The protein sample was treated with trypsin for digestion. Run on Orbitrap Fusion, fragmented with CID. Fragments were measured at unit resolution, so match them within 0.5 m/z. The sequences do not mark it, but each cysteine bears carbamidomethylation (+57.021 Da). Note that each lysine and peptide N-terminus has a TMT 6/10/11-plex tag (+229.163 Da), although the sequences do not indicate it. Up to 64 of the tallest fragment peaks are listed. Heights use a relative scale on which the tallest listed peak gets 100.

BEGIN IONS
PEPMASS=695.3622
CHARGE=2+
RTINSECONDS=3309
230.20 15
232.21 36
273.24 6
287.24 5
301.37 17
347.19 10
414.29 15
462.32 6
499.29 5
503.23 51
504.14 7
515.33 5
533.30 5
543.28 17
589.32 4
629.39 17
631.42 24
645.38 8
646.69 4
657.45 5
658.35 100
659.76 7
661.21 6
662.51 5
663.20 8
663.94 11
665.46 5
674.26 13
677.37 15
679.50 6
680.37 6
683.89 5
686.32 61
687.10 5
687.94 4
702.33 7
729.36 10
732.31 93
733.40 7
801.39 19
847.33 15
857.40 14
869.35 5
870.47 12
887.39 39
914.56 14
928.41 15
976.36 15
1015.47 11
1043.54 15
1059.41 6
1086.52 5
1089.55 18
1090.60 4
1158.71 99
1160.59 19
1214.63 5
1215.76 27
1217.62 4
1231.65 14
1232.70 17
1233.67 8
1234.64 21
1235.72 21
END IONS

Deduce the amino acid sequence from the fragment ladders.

The precursor's neutral mass is 1388.710 Da, given m/z 695.3622 and charge 2+.

From a start of water plus a proton (19.018), the y ions read from the C-terminal end:
y? 462.32: +443.30 = unidentified residues
y? 533.30: +70.98 = A
y? 661.21: +127.91 = Q
y? 732.31: +71.10 = A
y? 847.33: +115.02 = D
y? 976.36: +129.03 = E
y? 1089.55: +113.19 = L/I
Gap between the last y ion and the whole peptide (MH+): 300.17 = A with the terminal +229.16

b series | from N-terminus | start H+ (1.007):
b1 301.37: +300.36 = A with the terminal +229.16
b2 414.29: +112.92 = L/I
b3 543.28: +128.99 = E
b4 658.35: +115.07 = D
b5 729.36: +71.01 = A
b6 857.40: +128.04 = Q
b7 928.41: +71.01 = A
b8 1015.47: +87.06 = S
b9 1086.52: +71.05 = A
From: last b ion; to: whole peptide (MH+ - H2O); difference: 285.19 = tentatively E + R, or V + W, order unknown

Combined: ALEDAQASA[285.19]. These steps give only the mass of each gap. Leu and Ile weigh the same, so both are written L.

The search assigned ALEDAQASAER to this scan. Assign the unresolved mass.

Gap 285.19 -> ER (285.144)
Whole peptide: calculated 1388.710 Da, measured 1388.710.

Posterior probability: 99%
Peaks accounted for: 462.32 -> y4, 533.30 -> y5, 661.21 -> y6, 732.31 -> y7, 847.33 -> y8, 976.36 -> y9, 1089.55 -> y10, 301.37 -> b1, 414.29 -> b2, 543.28 -> b3, 658.35 -> b4, 729.36 -> b5, 857.40 -> b6, 928.41 -> b7, 1015.47 -> b8, 1086.52 -> b9, 287.24 -> y2-NH3, 273.24 -> a1, 686.32 -> parent-H2O^2+, 733.40 -> y7 iso1, 1090.60 -> y10 iso1